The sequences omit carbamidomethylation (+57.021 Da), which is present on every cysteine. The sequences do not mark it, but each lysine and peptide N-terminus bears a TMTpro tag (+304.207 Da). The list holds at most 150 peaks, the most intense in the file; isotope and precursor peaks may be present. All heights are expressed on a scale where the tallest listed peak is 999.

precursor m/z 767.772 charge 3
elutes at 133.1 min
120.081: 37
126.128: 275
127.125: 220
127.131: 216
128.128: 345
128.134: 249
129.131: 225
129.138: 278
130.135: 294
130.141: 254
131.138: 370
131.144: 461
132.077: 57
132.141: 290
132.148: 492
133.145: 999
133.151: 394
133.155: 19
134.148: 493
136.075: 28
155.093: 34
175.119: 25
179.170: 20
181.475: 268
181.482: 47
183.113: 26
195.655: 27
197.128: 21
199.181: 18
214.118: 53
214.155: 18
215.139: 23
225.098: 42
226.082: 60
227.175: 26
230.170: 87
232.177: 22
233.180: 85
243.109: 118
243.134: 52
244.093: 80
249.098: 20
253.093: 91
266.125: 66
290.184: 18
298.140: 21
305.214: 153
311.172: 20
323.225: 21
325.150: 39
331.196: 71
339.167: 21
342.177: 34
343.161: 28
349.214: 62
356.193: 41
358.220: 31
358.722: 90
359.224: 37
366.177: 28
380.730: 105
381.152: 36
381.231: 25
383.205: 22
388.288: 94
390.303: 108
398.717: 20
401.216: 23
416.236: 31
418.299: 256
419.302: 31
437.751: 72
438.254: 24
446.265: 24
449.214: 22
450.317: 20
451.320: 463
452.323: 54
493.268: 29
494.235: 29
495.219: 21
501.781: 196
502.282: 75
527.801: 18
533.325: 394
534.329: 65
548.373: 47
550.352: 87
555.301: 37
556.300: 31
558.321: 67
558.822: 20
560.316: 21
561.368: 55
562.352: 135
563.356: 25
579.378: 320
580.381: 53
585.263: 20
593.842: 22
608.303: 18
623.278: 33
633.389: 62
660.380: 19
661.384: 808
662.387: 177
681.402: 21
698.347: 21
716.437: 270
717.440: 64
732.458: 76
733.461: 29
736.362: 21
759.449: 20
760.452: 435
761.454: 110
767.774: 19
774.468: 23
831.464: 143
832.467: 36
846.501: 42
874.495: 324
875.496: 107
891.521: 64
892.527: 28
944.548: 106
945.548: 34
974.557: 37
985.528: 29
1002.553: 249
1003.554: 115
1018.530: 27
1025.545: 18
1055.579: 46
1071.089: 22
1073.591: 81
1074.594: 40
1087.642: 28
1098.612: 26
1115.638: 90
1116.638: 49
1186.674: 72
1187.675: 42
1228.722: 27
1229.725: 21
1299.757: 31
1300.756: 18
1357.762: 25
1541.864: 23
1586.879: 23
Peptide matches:
- IDQVNQLLELDHQK (99%)
Modifications: only the fixed ones | Chemical formula: C89[13C]14H171N23[15N]4O31 | Calculated mass: 2300.2985 Da | Intensity explained: 83% | Bonds covered: 13 of 13 | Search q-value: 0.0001
Identified fragments:
* 451.320 = y1
* 579.378 = y2
* 716.437 = y3
* 358.722 = y3^2+
* 831.464 = y4
* 416.236 = y4^2+
* 944.548 = y5
* 1073.591 = y6
* 1186.674 = y7
* 593.842 = y7^2+
* 1299.757 = y8
* 1541.864 = y10
* 418.299 = b1
* 533.325 = b2
* 661.384 = b3
* 760.452 = b4
* 874.495 = b5
* 1002.553 = b6
* 1115.638 = b7
* 1228.722 = b8
* 1357.762 = b9
* 561.368 = y2-18
* 562.352 = y2-17
* 1055.579 = y6-18
* 985.528 = b6-17
* 1098.612 = b7-17
* 390.303 = a1
* 633.389 = a3
* 732.458 = a4
* 846.501 = a5
* 974.557 = a6
* 1087.642 = a7
* 767.774 = precursor^3+
* 199.181 = internal LL-28
* 214.118 = internal VN
* 215.139 = internal LE-28
* 225.098 = internal DH-28
* 227.175 = internal LL
* 243.109 = internal NQ
* 243.134 = internal LE
* 244.093 = internal DQ
* 253.093 = internal DH
* 266.125 = internal HQ
* 342.177 = internal QVN
* 343.161 = internal DQV
* 356.193 = internal NQL
* 366.177 = internal LDH
* 381.152 = internal DHQ
* 494.235 = internal LDHQ
* 495.219 = internal ELDH
* 305.214 = cleaved tag
* 126.128 = reporter
* 127.125 = reporter
* 127.131 = reporter
* 128.128 = reporter
* 128.134 = reporter
* 129.131 = reporter
* 129.138 = reporter
* 130.135 = reporter
* 130.141 = reporter
* 131.138 = reporter
* 131.144 = reporter
* 132.141 = reporter
* 132.148 = reporter
* 133.145 = reporter
* 133.151 = reporter
* 133.155 = reporter
* 134.148 = reporter
* 359.224 = y3^2+ isotope
* 419.302 = b1 isotope
* 452.323 = y1 isotope
* 534.329 = b2 isotope
* 563.356 = y2-17 isotope
* 580.381 = y2 isotope
* 662.387 = b3 isotope
* 717.440 = y3 isotope
* 733.461 = a4 isotope
* 761.454 = b4 isotope
* 832.467 = y4 isotope
* 875.496 = b5 isotope
* 945.548 = y5 isotope
* 1003.554 = b6 isotope
* 1074.594 = y6 isotope
* 1116.638 = b7 isotope
* 1187.675 = y7 isotope
* 1229.725 = b8 isotope
* 1300.756 = y8 isotope

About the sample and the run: Species listed for the study: Homo sapiens and Mus musculus. Conditions of this sample: run type: fraction series; material: hippocampus; tmt channels: wild type and Crbn knockout mice (4 each); fraction: 14. Peptides were generated by digestion with trypsin. Data were collected with HCD fragmentation on Orbitrap Eclipse.